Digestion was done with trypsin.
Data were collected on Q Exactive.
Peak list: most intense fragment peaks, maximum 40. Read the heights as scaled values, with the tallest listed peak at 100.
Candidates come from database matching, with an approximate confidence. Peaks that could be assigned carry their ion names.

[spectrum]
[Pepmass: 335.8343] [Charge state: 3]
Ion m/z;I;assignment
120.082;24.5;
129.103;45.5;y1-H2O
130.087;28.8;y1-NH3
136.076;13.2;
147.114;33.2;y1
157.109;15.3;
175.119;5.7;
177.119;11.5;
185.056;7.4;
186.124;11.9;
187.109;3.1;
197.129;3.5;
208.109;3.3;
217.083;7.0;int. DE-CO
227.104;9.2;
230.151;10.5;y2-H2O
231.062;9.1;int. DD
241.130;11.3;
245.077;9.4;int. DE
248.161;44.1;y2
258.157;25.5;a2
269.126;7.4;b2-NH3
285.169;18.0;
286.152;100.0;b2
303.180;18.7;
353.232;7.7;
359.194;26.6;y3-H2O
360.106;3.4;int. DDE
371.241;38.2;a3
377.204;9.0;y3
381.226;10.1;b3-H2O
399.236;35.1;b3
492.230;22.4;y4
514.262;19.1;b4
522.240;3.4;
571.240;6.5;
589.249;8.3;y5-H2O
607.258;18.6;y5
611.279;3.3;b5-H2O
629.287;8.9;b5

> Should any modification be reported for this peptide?
The answer is no.

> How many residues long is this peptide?
8 residues long.

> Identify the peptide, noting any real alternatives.
REIDDETK
ID confidence: high
Not ruled out: none in contention

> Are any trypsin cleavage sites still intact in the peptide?
Cleavage did not occur after R1; the total is 1.